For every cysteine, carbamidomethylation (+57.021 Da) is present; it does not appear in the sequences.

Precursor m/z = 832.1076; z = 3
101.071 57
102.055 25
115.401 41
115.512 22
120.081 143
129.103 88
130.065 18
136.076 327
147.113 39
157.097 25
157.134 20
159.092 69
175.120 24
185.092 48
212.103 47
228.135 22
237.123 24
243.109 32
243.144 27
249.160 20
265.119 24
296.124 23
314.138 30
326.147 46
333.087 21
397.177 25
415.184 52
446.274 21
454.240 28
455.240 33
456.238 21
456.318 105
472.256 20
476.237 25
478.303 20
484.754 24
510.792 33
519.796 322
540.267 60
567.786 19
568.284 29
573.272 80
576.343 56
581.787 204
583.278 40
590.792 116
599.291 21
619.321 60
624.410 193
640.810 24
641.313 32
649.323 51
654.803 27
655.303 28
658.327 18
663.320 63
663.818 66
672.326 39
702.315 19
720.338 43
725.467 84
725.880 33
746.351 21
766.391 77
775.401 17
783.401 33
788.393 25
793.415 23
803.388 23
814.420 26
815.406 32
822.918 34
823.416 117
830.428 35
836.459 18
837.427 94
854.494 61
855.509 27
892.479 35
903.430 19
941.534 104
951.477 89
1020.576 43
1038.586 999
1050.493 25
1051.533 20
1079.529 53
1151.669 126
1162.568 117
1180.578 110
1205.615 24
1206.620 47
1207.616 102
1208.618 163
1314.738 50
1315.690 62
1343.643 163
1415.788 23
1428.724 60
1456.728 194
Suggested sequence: SDRIFFANQTYLPSETPAPLVK (confident, 99%)
PTMs: none
Precursor error: +4.2 ppm
Bonds covered: 14 of 21
Observed mass: 2493.301 Da
Order taken from the database: S1-I4, E15-T16, P17-A18, P19-V21
Fragment ions:
immonium Q	101.071
immonium E	102.055
immonium F	120.081
y1-18	129.103
immonium Y	136.076
y1	147.113
internal-PS-28	157.097
internal-PS	185.092
internal-TY-28	237.123
internal-NQ	243.109
internal-TY	265.119
internal-PSE-18	296.124
internal-PSE	314.138
internal-PSET	415.184
b4-18	454.240
y4	456.318
b4	472.256
b8^2+	476.237
internal-PAPLV	478.303
y10-18^2+	510.792
y10^2+	519.796
b9^2+	540.267
y11^2+	576.343
b10-18^2+	581.787
internal-PSETPA	583.278
b10^2+	590.792
b5	619.321
y6	624.410
b11-18^2+	663.320
b11-17^2+	663.818
b11^2+	672.326
b6	766.391
b7	837.427
y8	854.494
y9	941.534
b8	951.477
y10-18	1020.576
y10	1038.586
a9	1051.533
b9	1079.529
y11	1151.669
b10-18	1162.568
b10	1180.578
y12	1314.738
b11	1343.643
y13	1415.788
a12	1428.724
b12	1456.728

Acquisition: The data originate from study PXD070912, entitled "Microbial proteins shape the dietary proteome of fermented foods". Experimental condition: material: tempeh; extract: SDS lysate, S-Trap tryptic peptides. The enzyme used for digestion was trypsin. Note that the data were acquired on Orbitrap Exploris 480 with HCD fragmentation.